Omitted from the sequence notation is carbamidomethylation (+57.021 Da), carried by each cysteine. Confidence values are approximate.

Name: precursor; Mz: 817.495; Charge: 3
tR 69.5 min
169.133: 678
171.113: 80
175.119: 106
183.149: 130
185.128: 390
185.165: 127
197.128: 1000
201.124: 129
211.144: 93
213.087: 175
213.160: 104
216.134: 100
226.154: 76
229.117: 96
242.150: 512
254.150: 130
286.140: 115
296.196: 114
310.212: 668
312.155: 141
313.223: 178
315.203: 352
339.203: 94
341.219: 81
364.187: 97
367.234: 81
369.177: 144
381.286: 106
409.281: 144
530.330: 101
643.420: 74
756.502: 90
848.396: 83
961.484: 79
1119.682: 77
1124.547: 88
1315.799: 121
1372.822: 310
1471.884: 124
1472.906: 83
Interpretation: ALGVETVPVLVGPVSYLLLSKPAK, probability 90%
Modifications: none; Theoretical neutral mass: 2449.4560 Da; Share of listed intensity explained: 52%; Backbone bonds with an ion: 11 of 23; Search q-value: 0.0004; Measured neutral mass: 2449.463 Da
Annotation:
185.128	b2
201.124	y2-NH3
242.150	b3
254.150	VGP internal
286.140	GVE internal
296.196	VPV internal
310.212	PVL internal
313.223	a4
315.203	y3
341.219	b4
364.187	SYL internal
367.234	LVGP internal
409.281	VPVL internal
530.330	y5
643.420	y6
756.502	y7
1119.682	y10
1315.799	y12
1372.822	y13
1471.884	y14

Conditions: Cleaved with trypsin. Which fragmentation method? HCD.